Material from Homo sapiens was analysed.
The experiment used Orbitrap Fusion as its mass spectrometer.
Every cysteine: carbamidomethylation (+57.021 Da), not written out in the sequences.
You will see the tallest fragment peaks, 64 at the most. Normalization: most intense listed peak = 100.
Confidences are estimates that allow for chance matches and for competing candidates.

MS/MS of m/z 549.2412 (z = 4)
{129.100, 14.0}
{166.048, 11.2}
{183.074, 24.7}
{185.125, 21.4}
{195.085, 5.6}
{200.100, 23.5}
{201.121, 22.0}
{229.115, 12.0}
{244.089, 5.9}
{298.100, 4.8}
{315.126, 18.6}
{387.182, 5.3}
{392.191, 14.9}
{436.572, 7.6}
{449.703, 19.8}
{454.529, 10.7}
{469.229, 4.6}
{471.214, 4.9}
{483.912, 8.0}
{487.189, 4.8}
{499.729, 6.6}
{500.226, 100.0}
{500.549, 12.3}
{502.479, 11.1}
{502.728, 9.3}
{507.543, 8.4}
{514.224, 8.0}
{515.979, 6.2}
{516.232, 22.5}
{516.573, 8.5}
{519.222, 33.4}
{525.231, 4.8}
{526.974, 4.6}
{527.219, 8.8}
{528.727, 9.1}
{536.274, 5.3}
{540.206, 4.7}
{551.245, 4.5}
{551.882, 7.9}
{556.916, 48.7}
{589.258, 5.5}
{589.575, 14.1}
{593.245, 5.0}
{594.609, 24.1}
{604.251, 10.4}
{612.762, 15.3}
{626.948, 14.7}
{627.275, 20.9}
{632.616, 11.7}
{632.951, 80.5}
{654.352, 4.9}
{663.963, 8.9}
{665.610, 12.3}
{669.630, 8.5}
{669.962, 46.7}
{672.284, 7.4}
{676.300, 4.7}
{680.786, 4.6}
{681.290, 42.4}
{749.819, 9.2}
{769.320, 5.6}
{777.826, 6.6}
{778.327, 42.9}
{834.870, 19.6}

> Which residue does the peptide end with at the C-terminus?
Arginine (R)

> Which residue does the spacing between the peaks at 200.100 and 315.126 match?
With a residue mass of 115.027, aspartate (D) matches the gap of 115.026.

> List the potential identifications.
AQDIIGHHQS[+79.9663]EDR[+10.0083]ETSDR[+10.0083]
Assignment confidence: high, 99%

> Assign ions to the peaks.
y13-H3PO4++ 778.327, y11-H3PO4++ 681.290, b2-NH3 183.074, b2 200.100, y1 185.125, y15+++ 627.275, y7++ 449.703, y14-H3PO4++ 834.870, b3 315.126, y10-H3PO4++ 612.762, y6++ 392.191, y14+++ 589.575, y16+++ 665.610, y12-H3PO4++ 749.819, y8++ 514.224, y13+++ 551.882, y3 387.182, b3-NH3 298.100, y11+++ 487.189